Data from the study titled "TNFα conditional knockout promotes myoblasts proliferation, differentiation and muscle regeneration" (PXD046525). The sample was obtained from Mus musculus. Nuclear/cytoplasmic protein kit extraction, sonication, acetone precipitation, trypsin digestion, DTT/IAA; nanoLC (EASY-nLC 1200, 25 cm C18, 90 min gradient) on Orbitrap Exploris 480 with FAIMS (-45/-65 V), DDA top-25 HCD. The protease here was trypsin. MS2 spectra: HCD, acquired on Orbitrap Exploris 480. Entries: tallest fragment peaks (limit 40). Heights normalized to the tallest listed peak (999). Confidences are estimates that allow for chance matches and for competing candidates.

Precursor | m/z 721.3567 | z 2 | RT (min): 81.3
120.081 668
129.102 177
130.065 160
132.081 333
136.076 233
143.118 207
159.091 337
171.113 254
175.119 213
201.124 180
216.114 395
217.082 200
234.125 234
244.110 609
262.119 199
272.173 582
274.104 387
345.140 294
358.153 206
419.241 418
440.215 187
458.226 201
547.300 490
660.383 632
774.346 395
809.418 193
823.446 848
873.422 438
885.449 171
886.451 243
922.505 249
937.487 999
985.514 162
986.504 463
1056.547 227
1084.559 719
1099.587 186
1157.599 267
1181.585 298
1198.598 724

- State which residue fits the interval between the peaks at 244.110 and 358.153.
  With a residue mass of 114.043, asparagine (N) matches the gap of 114.043.

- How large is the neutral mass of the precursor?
  A neutral mass of 1440.699 Da follows from (m/z − 1.00728) × 2.

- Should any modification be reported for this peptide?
  The answer is no.

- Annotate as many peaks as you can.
  120.081: imm. F; 136.076: imm. Y; 159.091: imm. W; 175.119: y1; 216.114: a2; 234.125: int NF-CO; 244.110: b2; 262.119: int NF; 272.173: y2; 358.153: b3; 419.241: y3; 547.300: y4; 660.383: y5; 823.446: y6; 937.487: y7; 1084.559: y8; 1181.585: y9-NH3; 1198.598: y9

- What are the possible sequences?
  GWNFNYLQFPR, 99%

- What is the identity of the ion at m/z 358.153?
  At m/z 358.153: b3, corresponding to the first 3 residues (GWN), charge 1+.